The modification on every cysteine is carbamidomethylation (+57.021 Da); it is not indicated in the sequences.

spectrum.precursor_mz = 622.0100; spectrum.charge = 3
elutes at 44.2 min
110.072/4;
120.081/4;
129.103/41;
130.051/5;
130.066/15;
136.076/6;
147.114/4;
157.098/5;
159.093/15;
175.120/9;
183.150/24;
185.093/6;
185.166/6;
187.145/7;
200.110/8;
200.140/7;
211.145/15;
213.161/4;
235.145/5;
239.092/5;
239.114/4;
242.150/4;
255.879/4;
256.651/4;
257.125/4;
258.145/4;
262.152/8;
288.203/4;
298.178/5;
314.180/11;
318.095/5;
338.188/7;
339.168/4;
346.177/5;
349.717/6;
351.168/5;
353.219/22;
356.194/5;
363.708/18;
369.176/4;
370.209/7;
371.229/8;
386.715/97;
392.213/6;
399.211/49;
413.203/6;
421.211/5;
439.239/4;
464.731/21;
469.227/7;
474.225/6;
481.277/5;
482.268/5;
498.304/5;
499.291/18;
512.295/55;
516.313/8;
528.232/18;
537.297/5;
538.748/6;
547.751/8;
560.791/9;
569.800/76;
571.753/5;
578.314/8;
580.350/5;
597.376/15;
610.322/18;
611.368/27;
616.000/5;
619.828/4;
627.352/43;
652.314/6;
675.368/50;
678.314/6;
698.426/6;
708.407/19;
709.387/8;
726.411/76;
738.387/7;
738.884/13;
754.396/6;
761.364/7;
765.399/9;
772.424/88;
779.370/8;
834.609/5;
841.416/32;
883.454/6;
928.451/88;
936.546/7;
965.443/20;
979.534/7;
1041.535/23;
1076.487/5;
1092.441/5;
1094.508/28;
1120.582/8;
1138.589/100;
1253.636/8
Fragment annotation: 1138.589 y10; 928.451 y8; 569.800 y10²⁺; 512.295 y4; 399.211 y3; 129.103 b2²⁺; 841.416 y7; 611.368 y5; 183.150 int PL-CO; 1041.535 y9; 464.731 y8²⁺; 499.291 int KLQ(deam)Q; 528.232 int PLSDD; 610.322 y11-H2O²⁺; 211.145 int PL; 738.884 y13-H2O²⁺; 175.120 y1; 560.791 y10-H2O²⁺; 1120.582 y10-H2O; 262.152 y2; 371.229 int KLQ(deam); 200.110 y3²⁺; 185.166 int VI-CO; 413.203 int PLSD; 421.211 y7²⁺; 318.095 int SDD; 298.178 int PLS; 213.161 int VI; 256.651 y4²⁺; 110.072 immonium H
ID: KKLQ(deam)QVPLSDDVIHSR [45%]; else KKLQQ(deam)VPLSDDVIHSR [40%]
Same sequence; the site is what is uncertain.
From protein: Protein FAM200C (FAM200C, Q8IZ13) | Residues: 134-149 | Neutral mass: 1863.008 Da

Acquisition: Biological source: Homo sapiens. Fragmentation: HCD.